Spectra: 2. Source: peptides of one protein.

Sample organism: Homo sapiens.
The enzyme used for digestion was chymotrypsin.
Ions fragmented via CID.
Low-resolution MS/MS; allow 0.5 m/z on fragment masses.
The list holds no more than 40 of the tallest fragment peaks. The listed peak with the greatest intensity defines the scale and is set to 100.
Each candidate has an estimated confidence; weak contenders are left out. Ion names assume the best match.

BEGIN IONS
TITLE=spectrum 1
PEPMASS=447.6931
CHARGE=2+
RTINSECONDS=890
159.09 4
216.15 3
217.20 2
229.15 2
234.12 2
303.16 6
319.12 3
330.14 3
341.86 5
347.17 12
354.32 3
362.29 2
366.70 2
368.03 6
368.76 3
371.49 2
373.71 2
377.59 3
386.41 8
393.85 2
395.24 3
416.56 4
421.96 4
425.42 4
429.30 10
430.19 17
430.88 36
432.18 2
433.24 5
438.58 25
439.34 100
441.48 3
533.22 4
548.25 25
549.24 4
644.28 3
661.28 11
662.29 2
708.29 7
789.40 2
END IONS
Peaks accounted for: 234.12: y2 +QS, 362.29: y3 +K, 433.24: y4 +A, 548.25: y5 +D, 708.29: y6 +C[+57.0215], 347.17: b2 +WC[+57.0215], 533.22: b4 +DA, 661.28: b5 +K, 789.40: b6 +Q, 216.15: y2-H2O, 644.28: b5-NH3, 319.12: a2, 438.58: precursor-H2O++, 549.24: y5 isotope, 662.29: b5 isotope
First choice: WC[+57.0215]DAKQS (secure)

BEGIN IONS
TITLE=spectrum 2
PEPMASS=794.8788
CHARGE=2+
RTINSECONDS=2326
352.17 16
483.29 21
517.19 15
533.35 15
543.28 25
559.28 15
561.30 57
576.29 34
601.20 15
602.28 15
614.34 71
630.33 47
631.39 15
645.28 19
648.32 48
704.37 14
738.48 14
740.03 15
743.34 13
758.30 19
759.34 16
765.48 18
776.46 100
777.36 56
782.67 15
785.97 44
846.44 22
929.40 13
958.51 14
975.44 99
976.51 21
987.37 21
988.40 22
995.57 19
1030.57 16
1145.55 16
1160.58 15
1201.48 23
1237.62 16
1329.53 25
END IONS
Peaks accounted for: 517.19: y4, 614.34: y5 +P, 743.34: y6 +E, 929.40: y7 +W, 1030.57: y8 +T, 1145.55: y9 +D, 559.28: b5, 846.44: b7 +TW, 975.44: b8 +E, 1201.48: b10 +PE, 601.20: b10++, 1329.53: b11 +Q, 785.97: precursor-H2O++, 976.51: b8 isotope
First choice: KAEDDTWEPEQKL (secure)

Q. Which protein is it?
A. Pro-epidermal growth factor (EGF, P01133).

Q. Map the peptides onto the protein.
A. KAEDDTWEPEQKL (305-317), WCDAKQS (658-664).

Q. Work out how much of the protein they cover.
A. The coverage comes to 20 of 1207 residues, or 2%.